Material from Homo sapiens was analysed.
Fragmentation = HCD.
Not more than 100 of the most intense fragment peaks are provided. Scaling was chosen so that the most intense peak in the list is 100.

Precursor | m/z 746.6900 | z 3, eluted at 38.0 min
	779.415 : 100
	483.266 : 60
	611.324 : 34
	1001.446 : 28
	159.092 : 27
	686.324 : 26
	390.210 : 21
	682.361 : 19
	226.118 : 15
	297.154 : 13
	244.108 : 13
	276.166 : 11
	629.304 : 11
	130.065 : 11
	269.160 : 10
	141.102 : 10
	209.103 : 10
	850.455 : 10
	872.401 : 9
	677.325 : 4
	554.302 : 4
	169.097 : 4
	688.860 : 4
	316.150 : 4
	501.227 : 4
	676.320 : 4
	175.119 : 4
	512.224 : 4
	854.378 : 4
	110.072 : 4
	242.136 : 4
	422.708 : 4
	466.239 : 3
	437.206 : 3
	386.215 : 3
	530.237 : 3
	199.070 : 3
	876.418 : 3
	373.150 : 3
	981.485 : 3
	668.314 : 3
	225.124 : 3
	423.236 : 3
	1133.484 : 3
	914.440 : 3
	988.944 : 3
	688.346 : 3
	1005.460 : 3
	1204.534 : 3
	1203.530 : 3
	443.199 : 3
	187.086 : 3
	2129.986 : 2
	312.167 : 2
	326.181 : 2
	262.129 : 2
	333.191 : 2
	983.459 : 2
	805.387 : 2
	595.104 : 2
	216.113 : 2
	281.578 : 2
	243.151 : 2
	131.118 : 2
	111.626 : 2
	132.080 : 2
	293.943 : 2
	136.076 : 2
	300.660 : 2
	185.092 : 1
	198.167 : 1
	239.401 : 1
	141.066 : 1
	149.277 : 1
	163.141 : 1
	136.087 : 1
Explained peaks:
m/z 779.42: y9
m/z 483.27: y5
m/z 611.32: y7
m/z 159.09: imm(W)
m/z 390.21: y9^2+
m/z 682.36: y8
m/z 226.12: int. PAG
m/z 297.15: int. APAG
m/z 244.11: int. GW
m/z 141.10: int. AP-28
m/z 209.10: int. HA
m/z 850.46: y10
m/z 677.33: y14^2+
m/z 554.30: y6
m/z 169.10: int. AP
m/z 175.12: y1
m/z 110.07: imm(H)
m/z 242.14: y5^2+
m/z 466.24: y5-17
m/z 386.22: y4
m/z 373.15: int. GWE
m/z 981.49: y11
m/z 668.31: y14-18^2+
m/z 312.17: y3-17
m/z 216.11: int. GW-28
m/z 136.08: imm(Y)
Top candidate: (carb)-GRHAAYSVGWEMAPAGAPGPGR
How sure: 0.90
Close rivals: none in contention
Modifications: carbamylation on the N-terminus; Elemental formula: C97H144N32O28S; Calculated mass: 2237.0549 Da; Bond coverage: 10 of 21; Species: Homo sapiens; Order taken from the database: G1-V8, G9-E11, G19-G21